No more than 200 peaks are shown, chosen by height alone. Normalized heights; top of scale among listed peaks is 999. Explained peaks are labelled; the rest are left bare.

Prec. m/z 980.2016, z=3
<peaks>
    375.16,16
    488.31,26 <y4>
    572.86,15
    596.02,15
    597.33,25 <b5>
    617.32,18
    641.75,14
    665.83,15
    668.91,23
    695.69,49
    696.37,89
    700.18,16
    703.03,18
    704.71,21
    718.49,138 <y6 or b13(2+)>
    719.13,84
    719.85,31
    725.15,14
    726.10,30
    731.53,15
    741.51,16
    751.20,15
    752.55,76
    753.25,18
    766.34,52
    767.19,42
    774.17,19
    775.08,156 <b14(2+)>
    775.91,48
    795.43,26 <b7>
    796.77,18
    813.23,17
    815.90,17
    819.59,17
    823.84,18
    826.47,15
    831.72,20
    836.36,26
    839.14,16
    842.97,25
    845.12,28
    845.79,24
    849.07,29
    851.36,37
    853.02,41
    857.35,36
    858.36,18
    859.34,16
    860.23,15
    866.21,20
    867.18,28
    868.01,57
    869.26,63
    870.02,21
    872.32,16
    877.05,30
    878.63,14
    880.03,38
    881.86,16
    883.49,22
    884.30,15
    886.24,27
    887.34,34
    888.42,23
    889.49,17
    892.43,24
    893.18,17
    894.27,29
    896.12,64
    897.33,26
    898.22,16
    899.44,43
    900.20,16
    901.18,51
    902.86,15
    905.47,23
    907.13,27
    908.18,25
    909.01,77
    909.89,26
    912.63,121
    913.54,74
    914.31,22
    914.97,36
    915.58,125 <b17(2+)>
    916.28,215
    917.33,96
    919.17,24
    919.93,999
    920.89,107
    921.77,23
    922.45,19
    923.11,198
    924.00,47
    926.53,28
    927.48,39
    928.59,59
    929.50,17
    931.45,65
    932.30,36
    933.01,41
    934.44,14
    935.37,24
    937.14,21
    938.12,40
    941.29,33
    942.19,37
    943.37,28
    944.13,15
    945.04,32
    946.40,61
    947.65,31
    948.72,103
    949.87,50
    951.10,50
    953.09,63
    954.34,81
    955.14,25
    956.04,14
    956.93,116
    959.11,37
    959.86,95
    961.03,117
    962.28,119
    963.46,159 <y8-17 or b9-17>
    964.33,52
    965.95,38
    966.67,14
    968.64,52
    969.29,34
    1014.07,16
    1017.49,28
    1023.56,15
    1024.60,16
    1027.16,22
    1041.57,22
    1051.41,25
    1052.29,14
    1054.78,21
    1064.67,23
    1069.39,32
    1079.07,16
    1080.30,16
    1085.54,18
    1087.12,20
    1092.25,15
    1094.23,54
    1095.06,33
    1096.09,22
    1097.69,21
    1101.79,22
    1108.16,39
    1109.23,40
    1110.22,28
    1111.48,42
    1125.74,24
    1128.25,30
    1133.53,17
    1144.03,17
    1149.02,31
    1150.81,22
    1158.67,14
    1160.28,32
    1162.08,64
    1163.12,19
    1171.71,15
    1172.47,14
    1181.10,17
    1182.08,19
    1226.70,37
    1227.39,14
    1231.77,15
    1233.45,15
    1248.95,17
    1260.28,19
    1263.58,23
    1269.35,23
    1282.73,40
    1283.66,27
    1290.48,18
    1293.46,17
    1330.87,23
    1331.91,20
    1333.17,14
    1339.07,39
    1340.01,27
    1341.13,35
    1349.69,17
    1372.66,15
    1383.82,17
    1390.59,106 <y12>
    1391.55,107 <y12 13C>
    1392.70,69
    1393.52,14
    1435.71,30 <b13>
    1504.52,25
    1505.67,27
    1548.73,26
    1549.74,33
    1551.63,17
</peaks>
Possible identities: {"[+57.0215]-LAQKVPTANLENVLPLAEDFTEILSR": 0.35}
Measured neutral mass: 2937.583 Da

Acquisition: Peptides were produced with trypsin as the protease. For these spectra the fragmentation method was CID. Fragment masses are of low resolution, good to about 0.5 m/z.